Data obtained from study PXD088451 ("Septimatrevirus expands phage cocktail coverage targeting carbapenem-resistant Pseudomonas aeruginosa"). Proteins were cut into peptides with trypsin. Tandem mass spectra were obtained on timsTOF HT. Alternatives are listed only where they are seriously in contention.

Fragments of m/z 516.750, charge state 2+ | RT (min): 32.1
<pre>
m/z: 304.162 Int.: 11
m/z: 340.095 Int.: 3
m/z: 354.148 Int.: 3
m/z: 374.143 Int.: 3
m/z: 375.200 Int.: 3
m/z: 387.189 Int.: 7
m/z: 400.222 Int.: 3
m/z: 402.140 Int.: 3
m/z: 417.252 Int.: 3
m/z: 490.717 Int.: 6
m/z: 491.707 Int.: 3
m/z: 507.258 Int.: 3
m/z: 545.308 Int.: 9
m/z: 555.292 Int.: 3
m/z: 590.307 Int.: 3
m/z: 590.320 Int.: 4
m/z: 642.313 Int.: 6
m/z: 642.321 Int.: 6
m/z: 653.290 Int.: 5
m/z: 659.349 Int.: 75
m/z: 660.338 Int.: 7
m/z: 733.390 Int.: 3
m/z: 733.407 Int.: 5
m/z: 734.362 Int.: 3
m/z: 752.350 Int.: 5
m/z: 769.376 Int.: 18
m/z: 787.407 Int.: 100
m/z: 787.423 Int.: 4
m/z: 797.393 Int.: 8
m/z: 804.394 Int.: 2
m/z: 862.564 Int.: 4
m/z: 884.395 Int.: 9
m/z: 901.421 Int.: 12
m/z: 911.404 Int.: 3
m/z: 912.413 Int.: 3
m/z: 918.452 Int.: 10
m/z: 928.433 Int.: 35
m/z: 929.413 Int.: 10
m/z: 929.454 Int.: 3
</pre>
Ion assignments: 304.162 [y2]; 417.252 [y3]; 545.308 [y4]; 659.349 [y5]; 787.407 [y6]; 918.452 [y7]; 374.143 [b3]; 400.222 [y3-NH3]; 642.321 [y5-NH3]; 901.421 [y7-NH3]
Peptide: NMQNQLER [99%]
Calculated monoisotopic mass: 1031.4818 Da
Matched intensity: 58%
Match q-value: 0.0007
Observed mass: 1031.485 Da